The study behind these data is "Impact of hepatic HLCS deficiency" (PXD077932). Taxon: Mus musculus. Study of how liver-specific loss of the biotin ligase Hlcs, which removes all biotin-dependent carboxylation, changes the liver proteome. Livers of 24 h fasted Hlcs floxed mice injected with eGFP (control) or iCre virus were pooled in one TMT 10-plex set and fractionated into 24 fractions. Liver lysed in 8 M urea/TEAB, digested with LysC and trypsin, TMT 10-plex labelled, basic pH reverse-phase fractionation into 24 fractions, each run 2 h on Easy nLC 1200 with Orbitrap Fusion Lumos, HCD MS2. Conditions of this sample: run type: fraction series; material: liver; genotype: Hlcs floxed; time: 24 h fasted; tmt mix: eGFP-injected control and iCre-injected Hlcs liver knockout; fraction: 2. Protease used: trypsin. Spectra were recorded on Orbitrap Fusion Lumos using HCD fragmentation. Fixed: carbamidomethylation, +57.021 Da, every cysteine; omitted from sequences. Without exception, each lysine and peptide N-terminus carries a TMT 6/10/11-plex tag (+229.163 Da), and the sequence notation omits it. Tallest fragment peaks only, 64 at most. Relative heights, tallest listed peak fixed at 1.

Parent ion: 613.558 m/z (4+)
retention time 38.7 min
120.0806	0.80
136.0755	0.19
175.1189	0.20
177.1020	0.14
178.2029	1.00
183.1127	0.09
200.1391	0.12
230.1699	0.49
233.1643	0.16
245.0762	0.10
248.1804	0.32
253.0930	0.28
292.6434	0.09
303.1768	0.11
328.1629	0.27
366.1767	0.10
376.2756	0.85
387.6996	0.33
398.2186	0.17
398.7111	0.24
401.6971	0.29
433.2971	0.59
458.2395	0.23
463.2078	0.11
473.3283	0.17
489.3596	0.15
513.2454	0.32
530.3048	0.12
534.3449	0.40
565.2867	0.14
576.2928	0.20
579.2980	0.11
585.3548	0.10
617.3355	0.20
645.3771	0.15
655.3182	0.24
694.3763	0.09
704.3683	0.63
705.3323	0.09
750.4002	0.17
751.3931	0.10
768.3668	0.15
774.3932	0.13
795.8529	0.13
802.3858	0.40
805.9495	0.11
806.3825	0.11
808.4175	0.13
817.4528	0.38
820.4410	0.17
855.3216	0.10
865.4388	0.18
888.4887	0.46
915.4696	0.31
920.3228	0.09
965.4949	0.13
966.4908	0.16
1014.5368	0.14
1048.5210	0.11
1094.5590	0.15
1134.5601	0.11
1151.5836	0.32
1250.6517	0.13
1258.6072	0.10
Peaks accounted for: y1 +K 376.28, y2 +G 433.30, y3 +T 534.34, y4 +C 694.38, y5 +G 751.39, y6 +G 808.42, y7 +G 865.44, y8 +T 966.49, b3^2 +HGC 292.64, b4 +A 655.32, b4^2 328.16, b5 +F 802.39, b5^2 401.70, b6 +L 915.47, b6^2 458.24, b7 +V 1014.54, b8^2 +D 565.29, b9 +E 1258.61, a5 774.39, imm F 120.08, tag ion 230.17
Candidates, best first:
- HGCAFLVDEVQTGGGCTGK (0.99)
Modifications: only the fixed ones | Chemical formula: C98[13C]8H169N27[15N]2O33S2 | Calculated monoisotopic mass: 2450.2088 Da | Intensity explained: 41% | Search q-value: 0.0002 | Measured neutral mass: 2450.203 Da